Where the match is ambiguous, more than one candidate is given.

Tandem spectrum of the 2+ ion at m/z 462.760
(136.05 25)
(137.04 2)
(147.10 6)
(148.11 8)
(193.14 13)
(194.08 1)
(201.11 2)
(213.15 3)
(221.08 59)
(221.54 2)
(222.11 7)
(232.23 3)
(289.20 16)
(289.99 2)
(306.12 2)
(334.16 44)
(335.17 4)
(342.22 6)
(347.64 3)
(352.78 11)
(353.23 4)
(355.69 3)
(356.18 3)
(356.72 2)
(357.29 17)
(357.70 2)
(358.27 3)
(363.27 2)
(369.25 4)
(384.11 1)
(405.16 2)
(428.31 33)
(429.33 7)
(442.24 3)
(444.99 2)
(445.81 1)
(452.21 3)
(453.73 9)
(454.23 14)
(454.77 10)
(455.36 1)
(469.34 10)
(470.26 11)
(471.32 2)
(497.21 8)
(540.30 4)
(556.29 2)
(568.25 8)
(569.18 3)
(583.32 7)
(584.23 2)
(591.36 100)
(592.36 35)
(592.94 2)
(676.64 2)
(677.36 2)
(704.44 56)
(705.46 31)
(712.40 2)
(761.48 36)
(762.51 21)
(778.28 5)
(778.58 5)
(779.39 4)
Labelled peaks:
* 591.36 = y5
* 221.08 = b2
* 704.44 = y6
* 334.16 = b3
* 761.48 = y7
* 592.36 = y5 isotope
* 428.31 = y4
* 705.46 = y6 isotope
* 762.51 = y7 isotope
* 357.29 = y3
* 193.14 = a2
* 352.78 = y6^2+
* 453.73 = parent-H2O^2+
* 497.21 = b4
* 568.25 = b5
* 429.33 = y4 isotope
* 147.10 = y1
* 778.28 = b7
* 540.30 = a5
* 569.18 = b5 isotope
* 306.12 = a3
Peptide matches:
#1 YGLYAPIK (near certain, 99%)
Modified residues: none
Explained intensity: 72%
Backbone bonds with an ion: 6 of 7
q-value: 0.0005
Organism: Prymnesium parvum
Precursor neutral mass: 923.505 Da
Order not shown by the fragments: P6-I7

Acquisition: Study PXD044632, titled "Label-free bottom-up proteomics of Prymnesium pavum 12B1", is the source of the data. The sample under study is from Prymnesium parvum. Recorded for this sample: strain: 12B1; material: lyophilized cell pellet; extract: tryptic peptides (urea/SDS lysate). The peptides come from proteins digested with trypsin. Fragmentation was carried out by CID, with Orbitrap Fusion as the instrument. MS2 resolution: low (0.5 m/z tolerance).